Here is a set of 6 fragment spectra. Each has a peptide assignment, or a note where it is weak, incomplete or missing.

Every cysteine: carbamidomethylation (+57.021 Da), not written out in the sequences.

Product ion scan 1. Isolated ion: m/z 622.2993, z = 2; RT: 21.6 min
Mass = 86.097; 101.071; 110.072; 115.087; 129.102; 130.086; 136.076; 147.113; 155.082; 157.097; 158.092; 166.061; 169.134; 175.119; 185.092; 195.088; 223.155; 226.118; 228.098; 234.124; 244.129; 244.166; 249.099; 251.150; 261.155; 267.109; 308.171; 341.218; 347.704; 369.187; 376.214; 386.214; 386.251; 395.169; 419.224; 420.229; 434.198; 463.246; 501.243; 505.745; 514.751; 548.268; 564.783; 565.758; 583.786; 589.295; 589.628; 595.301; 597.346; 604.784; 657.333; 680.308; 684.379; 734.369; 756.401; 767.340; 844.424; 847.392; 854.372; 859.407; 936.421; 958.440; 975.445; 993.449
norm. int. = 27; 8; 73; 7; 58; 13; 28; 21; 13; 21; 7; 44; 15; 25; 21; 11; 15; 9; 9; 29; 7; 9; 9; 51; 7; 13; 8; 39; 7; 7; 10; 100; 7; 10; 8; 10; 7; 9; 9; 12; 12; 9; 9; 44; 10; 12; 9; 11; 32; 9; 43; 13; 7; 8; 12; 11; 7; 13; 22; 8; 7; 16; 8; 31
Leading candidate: IHGSDSVESANK
Confidence: 99%
Precursor mass error: +0.0 ppm
Peaks accounted for:
m/z 86.097: immonium L/I
m/z 110.072: immonium H
m/z 129.102: y1-H2O
m/z 130.086: y1-NH3
m/z 147.113: y1
m/z 223.155: a2
m/z 244.129: y2-NH3
m/z 251.150: b2
m/z 261.155: y2
m/z 308.171: b3
m/z 419.224: y4
m/z 548.268: y5
m/z 565.758: y11++
m/z 734.369: y7
m/z 936.421: y9
m/z 975.445: y10-H2O
m/z 993.449: y10

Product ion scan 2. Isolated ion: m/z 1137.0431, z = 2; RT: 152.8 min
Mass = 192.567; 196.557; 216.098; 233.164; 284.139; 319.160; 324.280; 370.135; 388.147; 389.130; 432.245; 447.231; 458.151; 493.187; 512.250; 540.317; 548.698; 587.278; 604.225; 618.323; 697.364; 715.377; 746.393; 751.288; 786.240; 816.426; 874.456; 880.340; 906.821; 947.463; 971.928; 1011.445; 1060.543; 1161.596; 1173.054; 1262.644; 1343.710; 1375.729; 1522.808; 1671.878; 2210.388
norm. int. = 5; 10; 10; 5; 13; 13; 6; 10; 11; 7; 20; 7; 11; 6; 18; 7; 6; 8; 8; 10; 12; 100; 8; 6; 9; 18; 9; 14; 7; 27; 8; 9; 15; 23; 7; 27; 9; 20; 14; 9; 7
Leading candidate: DTN[+0.9840]GSQFFITTIMTPWLDGK
Confidence: 98%
Precursor mass error: -0.2 ppm
Peaks accounted for:
m/z 216.098: internal-SQ
m/z 284.139: internal-PW
m/z 319.160: y3
m/z 388.147: internal-N[+0.9840]GSQ
m/z 389.130: b4
m/z 432.245: y4
m/z 447.231: internal-TTIM
m/z 458.151: b5-H2O
m/z 512.250: internal-PWLD
m/z 604.225: b6
m/z 618.323: y5
m/z 697.364: y6-H2O
m/z 715.377: y6
m/z 751.288: b7
m/z 816.426: y7
m/z 880.340: b8-H2O
m/z 947.463: y8
m/z 1011.445: b9
m/z 1060.543: y9
m/z 1161.596: y10
m/z 1262.644: y11
m/z 1375.729: y12
m/z 1522.808: y13

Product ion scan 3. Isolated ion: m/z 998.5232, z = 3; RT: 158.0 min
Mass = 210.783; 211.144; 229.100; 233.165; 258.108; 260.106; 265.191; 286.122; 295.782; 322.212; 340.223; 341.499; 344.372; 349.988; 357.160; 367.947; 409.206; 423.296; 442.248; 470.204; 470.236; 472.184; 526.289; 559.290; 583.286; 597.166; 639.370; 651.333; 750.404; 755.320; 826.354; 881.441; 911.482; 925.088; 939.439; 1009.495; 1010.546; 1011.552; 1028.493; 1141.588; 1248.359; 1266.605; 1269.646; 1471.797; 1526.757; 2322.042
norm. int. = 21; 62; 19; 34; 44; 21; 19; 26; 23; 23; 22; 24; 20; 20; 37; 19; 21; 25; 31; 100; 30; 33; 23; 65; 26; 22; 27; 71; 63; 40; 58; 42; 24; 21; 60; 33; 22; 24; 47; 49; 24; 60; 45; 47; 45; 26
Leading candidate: FLPPDVLEVMQQEP[+15.9949]IVLPAWDPMGALA at M+1
Confidence: 60%
Runners-up: something else (40%)
Peaks accounted for:
m/z 233.165: a2
m/z 260.106: internal-MGA
m/z 286.122: internal-PMG
m/z 357.160: internal-PMGA
m/z 409.206: internal-PPDV
m/z 423.296: internal-IVLP
m/z 470.204: internal-PAWD
m/z 559.290: y6
m/z 651.333: internal-PPDVLE
m/z 911.482: b8
m/z 1010.546: b9
m/z 1011.552: b9 13C
m/z 1028.493: y10
m/z 1141.588: b10
m/z 1269.646: b11
m/z 1526.757: b13

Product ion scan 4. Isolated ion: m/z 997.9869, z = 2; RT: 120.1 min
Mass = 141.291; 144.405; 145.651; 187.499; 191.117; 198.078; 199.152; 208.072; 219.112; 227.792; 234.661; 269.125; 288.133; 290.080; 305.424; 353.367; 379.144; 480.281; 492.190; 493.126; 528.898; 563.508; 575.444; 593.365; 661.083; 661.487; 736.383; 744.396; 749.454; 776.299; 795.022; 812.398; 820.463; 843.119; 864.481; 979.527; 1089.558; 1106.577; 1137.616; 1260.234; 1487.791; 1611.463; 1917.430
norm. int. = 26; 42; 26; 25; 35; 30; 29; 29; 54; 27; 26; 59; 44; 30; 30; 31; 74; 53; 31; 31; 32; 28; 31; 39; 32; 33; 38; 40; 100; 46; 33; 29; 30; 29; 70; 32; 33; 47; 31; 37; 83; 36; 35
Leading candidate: AFCEPGNIQNN[+0.9840]GVLSFVK
Confidence: 99%
Precursor mass error: +1.2 ppm
Peaks accounted for:
m/z 191.117: a2
m/z 219.112: b2
m/z 269.125: internal-PGN
m/z 290.080: internal-CE
m/z 379.144: b3
m/z 480.281: y4
m/z 593.365: y5
m/z 744.396: y14++
m/z 749.454: y7
m/z 776.299: b7
m/z 864.481: y8
m/z 1089.558: y10-NH3
m/z 1106.577: y10
m/z 1487.791: y14

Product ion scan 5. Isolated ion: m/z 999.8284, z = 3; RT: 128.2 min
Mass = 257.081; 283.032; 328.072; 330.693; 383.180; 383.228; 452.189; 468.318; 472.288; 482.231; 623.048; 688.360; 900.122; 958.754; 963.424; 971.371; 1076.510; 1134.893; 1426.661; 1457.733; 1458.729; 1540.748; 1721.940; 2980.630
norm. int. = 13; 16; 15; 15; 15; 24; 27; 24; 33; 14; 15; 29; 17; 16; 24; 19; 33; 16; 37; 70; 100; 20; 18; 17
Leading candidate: ADHQPLTEASYVNIPTIALCN[+0.9840]TDSPLR
Confidence: 90%
Precursor mass error: +2.8 ppm
Peaks accounted for:
m/z 383.228: internal-PTIA
m/z 452.189: b4
m/z 472.288: y4
m/z 482.231: b9++
m/z 688.360: y6
m/z 963.424: y8
m/z 1076.510: y9
m/z 1426.661: b13
m/z 1458.729: y13

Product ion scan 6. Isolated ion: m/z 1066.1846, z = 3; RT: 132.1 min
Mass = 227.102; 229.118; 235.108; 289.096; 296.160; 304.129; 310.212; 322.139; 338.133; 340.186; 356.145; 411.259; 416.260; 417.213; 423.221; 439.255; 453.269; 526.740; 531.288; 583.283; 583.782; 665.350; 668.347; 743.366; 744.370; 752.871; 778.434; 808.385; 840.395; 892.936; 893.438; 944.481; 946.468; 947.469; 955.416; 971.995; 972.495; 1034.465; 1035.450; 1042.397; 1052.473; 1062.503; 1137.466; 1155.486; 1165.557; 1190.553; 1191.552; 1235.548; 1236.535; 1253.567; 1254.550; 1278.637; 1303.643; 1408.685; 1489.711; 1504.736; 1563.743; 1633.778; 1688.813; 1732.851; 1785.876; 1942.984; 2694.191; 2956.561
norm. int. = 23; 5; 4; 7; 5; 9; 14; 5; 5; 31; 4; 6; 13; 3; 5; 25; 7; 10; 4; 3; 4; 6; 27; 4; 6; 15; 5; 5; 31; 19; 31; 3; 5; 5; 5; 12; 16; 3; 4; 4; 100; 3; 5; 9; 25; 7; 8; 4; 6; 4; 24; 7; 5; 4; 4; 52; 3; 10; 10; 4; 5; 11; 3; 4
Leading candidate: YASICQM[+15.9949]N[+0.9840]GLVPIVEPEILPDGDHDLQR
Confidence: 95%
Precursor mass error: +3.2 ppm
Peaks accounted for:
m/z 227.102: internal-EP
m/z 229.118: internal-VE
m/z 235.108: b2
m/z 289.096: internal-CQ
m/z 304.129: b3-H2O
m/z 310.212: internal-LVP
m/z 322.139: b3
m/z 338.133: internal-EPE-H2O
m/z 340.186: internal-PEI
m/z 356.145: internal-EPE
m/z 416.260: y3
m/z 417.213: b4-H2O
m/z 439.255: internal-PIVE
m/z 453.269: internal-PEIL
m/z 526.740: y9++
m/z 531.288: y4
m/z 583.283: y10++
m/z 583.782: y10++ 13C
m/z 665.350: internal-PIVEPE
m/z 668.347: y5
m/z 752.871: y13++
m/z 808.385: y14-H2O++
m/z 840.395: y7
m/z 955.416: y8
m/z 971.995: y17++
m/z 972.495: y17++ 13C
m/z 1034.465: y9-H2O
m/z 1035.450: y9-NH3
m/z 1042.397: b9
m/z 1052.473: y9
m/z 1137.466: b10-H2O
m/z 1155.486: b10
m/z 1165.557: y10
m/z 1190.553: b11-CH4SO
m/z 1191.552: b11-CH4SO 13C
m/z 1236.535: b11-H2O
m/z 1254.550: b11
m/z 1278.637: y11
m/z 1504.736: y13
m/z 1563.743: b14
m/z 1633.778: y14
m/z 1732.851: y15
m/z 1942.984: y17

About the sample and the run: The sample derives from Sparus aurata. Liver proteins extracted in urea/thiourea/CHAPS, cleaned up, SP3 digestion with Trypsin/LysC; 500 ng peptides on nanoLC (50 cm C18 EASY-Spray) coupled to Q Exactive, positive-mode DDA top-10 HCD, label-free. Digested with trypsin. Acquisition was done on Q Exactive.